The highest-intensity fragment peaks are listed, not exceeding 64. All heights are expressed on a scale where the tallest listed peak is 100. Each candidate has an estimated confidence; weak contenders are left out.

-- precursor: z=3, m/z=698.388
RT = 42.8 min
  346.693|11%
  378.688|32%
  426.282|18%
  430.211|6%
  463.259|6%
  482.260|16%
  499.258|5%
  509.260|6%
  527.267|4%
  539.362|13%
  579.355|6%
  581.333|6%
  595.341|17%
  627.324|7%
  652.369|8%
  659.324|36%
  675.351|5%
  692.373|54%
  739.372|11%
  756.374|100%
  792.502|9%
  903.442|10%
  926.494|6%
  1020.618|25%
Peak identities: 756.374 is y7; 692.373 is precursor-18^3; 659.324 is y6; 378.688 is y7^2; 1020.618 is b10; 539.362 is b5; 903.442 is y8; 792.502 is b8; 579.355 is b6-17; 430.211 is internal-P(ox)GKM; 527.267 is internal-PP(ox)GKM
Sequence: IAQIIGPVLDVAFPP(ox)GKMPN [50%]; IAQIIGPVLDVAFPPGKM(ox)PN [35%]; another sequence or form [15%]
Too few site-determining ions to place the modification firmly.
From protein: ATP synthase subunit beta, chloroplastic (atpB, P19366); Protein positions: 23-42

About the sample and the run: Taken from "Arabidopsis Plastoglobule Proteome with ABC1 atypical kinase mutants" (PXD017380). The sample originates from Arabidopsis thaliana. The peptides come from proteins digested with trypsin. The experiment used Q Exactive as its mass spectrometer.